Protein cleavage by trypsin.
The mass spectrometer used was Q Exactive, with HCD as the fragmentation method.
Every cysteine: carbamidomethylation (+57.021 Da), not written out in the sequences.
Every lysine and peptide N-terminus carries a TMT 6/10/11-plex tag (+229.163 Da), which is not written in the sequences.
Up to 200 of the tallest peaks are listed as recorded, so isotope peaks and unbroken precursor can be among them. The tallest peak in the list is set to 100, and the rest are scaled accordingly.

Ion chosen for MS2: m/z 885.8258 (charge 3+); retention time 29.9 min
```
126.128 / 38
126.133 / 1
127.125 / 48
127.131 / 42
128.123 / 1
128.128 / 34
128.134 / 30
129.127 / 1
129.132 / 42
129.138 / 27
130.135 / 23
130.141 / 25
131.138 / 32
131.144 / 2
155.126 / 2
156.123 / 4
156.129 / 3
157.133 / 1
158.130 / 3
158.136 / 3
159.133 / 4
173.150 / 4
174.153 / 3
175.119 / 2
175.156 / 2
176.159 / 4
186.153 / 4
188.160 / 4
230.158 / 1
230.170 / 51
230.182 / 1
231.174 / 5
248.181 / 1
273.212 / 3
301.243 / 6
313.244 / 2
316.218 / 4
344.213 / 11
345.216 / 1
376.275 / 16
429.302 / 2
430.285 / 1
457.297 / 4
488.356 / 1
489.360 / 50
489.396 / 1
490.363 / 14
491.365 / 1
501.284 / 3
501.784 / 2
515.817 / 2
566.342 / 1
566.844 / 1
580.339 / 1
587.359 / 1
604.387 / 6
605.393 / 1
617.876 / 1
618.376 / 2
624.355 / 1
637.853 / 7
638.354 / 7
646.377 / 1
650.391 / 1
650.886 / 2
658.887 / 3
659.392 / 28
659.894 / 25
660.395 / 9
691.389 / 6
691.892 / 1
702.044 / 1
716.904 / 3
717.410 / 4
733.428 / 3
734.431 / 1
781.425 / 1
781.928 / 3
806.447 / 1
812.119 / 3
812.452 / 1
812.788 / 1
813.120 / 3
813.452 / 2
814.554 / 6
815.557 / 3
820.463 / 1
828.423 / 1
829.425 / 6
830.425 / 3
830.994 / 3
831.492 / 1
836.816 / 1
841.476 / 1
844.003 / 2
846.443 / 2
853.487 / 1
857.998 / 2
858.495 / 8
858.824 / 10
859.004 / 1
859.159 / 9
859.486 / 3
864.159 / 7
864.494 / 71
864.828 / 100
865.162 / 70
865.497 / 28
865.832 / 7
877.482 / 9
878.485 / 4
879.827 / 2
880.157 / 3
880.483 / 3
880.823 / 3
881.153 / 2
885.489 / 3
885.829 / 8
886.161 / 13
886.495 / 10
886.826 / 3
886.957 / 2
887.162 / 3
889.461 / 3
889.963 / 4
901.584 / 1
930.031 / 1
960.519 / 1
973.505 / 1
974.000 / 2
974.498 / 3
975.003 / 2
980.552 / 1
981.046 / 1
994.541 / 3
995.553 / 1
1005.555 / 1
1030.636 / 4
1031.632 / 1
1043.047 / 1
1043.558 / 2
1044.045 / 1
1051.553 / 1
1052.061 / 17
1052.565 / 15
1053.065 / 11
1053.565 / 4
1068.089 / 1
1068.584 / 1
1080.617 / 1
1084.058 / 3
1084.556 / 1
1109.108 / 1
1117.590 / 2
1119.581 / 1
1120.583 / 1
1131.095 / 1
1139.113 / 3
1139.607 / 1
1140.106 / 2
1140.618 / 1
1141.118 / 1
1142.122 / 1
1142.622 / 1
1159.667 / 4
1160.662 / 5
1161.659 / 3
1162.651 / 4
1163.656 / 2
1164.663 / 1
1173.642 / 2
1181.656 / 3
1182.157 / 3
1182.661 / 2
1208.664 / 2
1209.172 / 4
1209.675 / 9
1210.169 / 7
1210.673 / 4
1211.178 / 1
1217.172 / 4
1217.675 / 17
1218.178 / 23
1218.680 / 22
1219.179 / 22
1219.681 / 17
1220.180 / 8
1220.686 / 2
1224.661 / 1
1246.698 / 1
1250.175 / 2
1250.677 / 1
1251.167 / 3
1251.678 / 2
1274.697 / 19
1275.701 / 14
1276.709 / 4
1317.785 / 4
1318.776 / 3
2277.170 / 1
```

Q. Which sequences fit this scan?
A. NLKSEEDM[Oxidation]KGSEDLK
Certainty: 99%
Other possibilities: none

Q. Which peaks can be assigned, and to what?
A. 376.28 (y1); 489.36 (y2); 604.39 (y3); 733.43 (y4); 820.46 (y5); 877.48 (y6); 617.88 (y7^2); 691.39 (y8^2); 344.21 (b1); 457.30 (b2); 814.55 (b3); 901.58 (b4); 1030.64 (b5); 515.82 (b5^2); 1159.67 (b6); 580.34 (b6^2); 1274.70 (b7); 637.85 (b7^2); 1084.06 (b13^2); 587.36 (y3-17); 1317.79 (y8-64); 659.39 (y8-64^2); 316.22 (a1); 429.30 (a2); 1246.70 (a7); 864.49 (precursor-64^3); 879.83 (precursor-18^3); 885.83 (precursor^3); 230.17 (intact tag); 126.13 (tag reporter); 126.13 (tag reporter); 127.13 (tag reporter); 127.13 (tag reporter); 128.12 (tag reporter); 128.13 (tag reporter); 128.13 (tag reporter); 129.13 (tag reporter); 129.13 (tag reporter); 129.14 (tag reporter); 130.14 (tag reporter); 130.14 (tag reporter); 131.14 (tag reporter); 131.14 (tag reporter); 231.17 (intact tag 13C); 345.22 (b1 13C); 490.36 (y2 13C); 491.37 (y2 13C2); 605.39 (y3 13C); 638.35 (b7^2 13C); 659.89 (y8-64^2 13C); 660.40 (y8-64^2 13C2); 691.89 (y8^2 13C); 734.43 (y4 13C); 815.56 (b3 13C); 864.83 (precursor-64^3 13C); 865.16 (precursor-64^3 13C2); 865.50 (precursor-64^3 13C3); 878.49 (y6 13C); 880.16 (precursor-18^3 13C); 886.16 (precursor^3 13C); 886.50 (precursor^3 13C2); 886.83 (precursor^3 13C3); 1031.63 (b5 13C); 1084.56 (b13^2 13C); 1160.66 (b6 13C); 1161.66 (b6 13C2); 1275.70 (b7 13C); 1276.71 (b7 13C2)

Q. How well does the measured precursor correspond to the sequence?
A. The calculated value is m/z 885.8276, and the resulting error is -2.0 ppm.

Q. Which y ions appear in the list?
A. y1, y2, y3, y4, y5, y6, y7 and y8.